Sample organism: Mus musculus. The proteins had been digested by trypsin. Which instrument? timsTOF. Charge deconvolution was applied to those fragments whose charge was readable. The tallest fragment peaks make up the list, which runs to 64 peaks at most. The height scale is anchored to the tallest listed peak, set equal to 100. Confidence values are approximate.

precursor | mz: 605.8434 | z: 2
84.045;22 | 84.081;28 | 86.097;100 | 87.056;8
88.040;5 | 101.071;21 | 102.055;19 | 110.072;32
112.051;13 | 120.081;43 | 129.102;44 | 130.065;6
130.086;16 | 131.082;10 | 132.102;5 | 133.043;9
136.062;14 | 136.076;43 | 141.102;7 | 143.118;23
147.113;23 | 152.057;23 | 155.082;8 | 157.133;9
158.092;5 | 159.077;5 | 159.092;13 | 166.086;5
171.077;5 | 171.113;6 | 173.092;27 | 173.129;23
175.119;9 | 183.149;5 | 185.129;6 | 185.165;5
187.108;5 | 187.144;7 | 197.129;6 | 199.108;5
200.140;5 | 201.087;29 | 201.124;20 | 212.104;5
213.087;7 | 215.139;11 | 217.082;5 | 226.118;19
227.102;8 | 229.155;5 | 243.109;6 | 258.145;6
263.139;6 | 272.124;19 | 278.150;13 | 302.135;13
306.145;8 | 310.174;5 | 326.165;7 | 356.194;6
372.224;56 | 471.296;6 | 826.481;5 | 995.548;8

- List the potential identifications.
  * AEALNQLVPQK | secure, 99%

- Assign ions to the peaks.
  84.045 = immonium E-H2O | 84.081 = immonium K-NH3 | 86.097 = immonium L/I | 87.056 = immonium N | 101.071 = immonium Q | 102.055 = immonium E | 129.102 = y1-H2O | 130.086 = y1-NH3 | 147.113 = y1 | 173.092 = a2 | 201.087 = b2 | 258.145 = y2-NH3 | 272.124 = b3 | 356.194 = internal-LNQ | 372.224 = y3 | 471.296 = y4 | 826.481 = y7